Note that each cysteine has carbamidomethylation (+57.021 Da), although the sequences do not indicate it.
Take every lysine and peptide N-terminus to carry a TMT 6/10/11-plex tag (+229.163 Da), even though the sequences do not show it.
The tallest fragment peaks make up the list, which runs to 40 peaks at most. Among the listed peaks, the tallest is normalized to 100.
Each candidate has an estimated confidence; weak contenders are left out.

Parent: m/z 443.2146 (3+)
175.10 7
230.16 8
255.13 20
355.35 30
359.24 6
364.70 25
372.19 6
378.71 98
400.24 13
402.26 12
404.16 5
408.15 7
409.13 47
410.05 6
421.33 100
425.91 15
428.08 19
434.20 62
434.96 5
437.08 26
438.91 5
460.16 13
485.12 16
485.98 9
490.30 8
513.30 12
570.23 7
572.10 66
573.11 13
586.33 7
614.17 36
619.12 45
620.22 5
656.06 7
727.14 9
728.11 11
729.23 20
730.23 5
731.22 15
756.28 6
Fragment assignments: y1 +R (175.10), y3 +FS (409.13), y4 +Y (572.10), y5 2+ +H (355.35), y7 2+ +ME (485.12), b1 +E (359.24), b2 +M (490.30), b3 +E (619.12), b4 +H (756.28), b4 2+ (378.71), b5 2+ +Y (460.16), precursor-H2O 3+ (437.08), y3 iso1 (410.05), y4 iso1 (573.11), b3 iso1 (620.22)
Call: EMEHYFSR
P(correct): 0.99
PTMs: only the fixed ones
Explained intensity: 47%
Bonds covered: 6 of 7
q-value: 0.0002
Species: Mus musculus

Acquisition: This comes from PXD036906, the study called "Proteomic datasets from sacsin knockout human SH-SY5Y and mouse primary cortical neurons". The biological material was derived from Mus musculus. Enzyme used for proteolysis: trypsin. MS2 fragmentation method: CID. Fragment tolerance: 0.5 m/z.